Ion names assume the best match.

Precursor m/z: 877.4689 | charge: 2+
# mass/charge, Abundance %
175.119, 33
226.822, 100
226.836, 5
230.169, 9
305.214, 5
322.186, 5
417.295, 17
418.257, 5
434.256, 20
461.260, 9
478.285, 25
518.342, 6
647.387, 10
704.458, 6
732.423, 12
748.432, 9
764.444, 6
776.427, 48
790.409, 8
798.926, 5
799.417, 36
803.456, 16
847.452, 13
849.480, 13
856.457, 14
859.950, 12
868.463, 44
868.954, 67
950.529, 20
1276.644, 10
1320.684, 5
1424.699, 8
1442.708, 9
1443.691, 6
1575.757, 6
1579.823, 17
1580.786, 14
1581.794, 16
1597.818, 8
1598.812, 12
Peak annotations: 175.119 is y1 +R | 478.285 is y3 +FR | 1320.684 is y11 | 434.256 is b1 +[+304.2071]-E | 732.423 is b4 +QGI | 803.456 is b5 +A | 950.529 is b6 +F | 1276.644 is b9 +PND | 1579.823 is b11 +FR | 790.409 is b11++ | 461.260 is y3-NH3 | 868.463 is prec-H2O++ | 868.954 is prec-NH3++ | 305.214 is whole tag
Rank 1: [+304.2071]-EQGIAFPNDFRR [confident]
Mods: a TMTpro tag on the N-terminus; Elemental formula: C72[13C]7H121N21[15N]2O22; Mass error: +0.0 ppm; Intensity explained: 42%; Bond coverage: 6 of 11; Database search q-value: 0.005

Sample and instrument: Enzyme: trypsin. Acquisition instrument: Orbitrap Fusion Lumos.